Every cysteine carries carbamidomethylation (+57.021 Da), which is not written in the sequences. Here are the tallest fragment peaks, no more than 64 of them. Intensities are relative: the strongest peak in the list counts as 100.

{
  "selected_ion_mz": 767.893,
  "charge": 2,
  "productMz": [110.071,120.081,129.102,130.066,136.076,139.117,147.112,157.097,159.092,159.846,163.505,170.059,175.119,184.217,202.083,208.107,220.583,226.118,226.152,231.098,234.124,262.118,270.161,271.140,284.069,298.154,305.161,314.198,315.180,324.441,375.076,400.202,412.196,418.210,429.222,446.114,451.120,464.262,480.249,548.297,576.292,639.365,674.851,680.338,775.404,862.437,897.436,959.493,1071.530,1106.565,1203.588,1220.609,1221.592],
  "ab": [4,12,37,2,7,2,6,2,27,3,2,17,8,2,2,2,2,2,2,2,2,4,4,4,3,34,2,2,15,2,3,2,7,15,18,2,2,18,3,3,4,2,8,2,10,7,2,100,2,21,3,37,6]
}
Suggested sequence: WKNFPSPVDAAFR
Certainty: 99%
Other candidates: -
Mods: none | Formula: C73H103N19O18 | Matched intensity: 70% | Bonds covered: 8 of 12 | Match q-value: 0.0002 | Neutral mass: 1533.771 Da | Order not shown by the fragments: P7-D9, A10-F12
Peak identities: y1 = 175.119; y4 = 464.262; y7 = 775.404; y8 = 862.437; y9 = 959.493; y9 2+ = 480.249; y10 = 1106.565; y11 = 1220.609; y12 2+ = 674.851; b2 = 315.180; b3 = 429.222; b4 = 576.292; b9 = 1071.530; y2-NH3 = 305.161; y11-NH3 = 1203.588; b2-NH3 = 298.154; b3-NH3 = 412.196; a4 = 548.297; int. NF-CO = 234.124; int. NF = 262.118; imm(F) = 120.081; imm(W) = 159.092

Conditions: The biological source of the sample is Homo sapiens. Digestion: trypsin. MS instrument: Q Exactive. The software merged each recognised isotope cluster into one peak at charge 1.